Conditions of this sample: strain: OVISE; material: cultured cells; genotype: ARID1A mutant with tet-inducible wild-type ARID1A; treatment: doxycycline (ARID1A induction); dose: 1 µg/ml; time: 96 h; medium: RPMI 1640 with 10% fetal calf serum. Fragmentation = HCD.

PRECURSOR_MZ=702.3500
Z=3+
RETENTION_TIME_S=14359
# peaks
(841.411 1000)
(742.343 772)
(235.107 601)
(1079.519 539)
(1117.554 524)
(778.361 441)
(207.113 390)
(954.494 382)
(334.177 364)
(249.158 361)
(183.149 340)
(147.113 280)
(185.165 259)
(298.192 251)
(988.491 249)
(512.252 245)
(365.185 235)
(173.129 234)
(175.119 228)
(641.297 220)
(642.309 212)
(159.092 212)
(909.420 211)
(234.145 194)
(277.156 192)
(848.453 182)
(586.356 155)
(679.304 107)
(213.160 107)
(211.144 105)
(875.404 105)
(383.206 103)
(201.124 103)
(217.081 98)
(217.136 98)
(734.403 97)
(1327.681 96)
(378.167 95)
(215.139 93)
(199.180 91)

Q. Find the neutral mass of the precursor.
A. The m/z less the proton mass (1.00728), all multiplied by 3, is 2104.028 Da.

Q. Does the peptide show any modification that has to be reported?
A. Negative.

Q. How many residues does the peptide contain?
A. Length: 18 residues.

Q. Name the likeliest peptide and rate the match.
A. YAVVSEEPIYIVTEFMSK
Certainty: high, 99%

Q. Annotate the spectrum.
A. y(1) 147.11, internal VT-28 173.13, internal PI-28 183.15, internal IV-28 185.17, internal VT 201.12, a(2) 207.11, internal PI 211.14, internal IV 213.16, internal SE 217.08, y(2) 234.15, b(2) 235.11, internal IY-28 249.16, internal IY 277.16, b(3) 334.18, y(3) 365.19, internal TEF 378.17, y(4) 512.25, internal PIYIV 586.36, y(5) 641.30, y(6) 742.34, b(7) 778.36, y(7) 841.41, y(8) 954.49, b(9) 988.49, y(9) 1117.55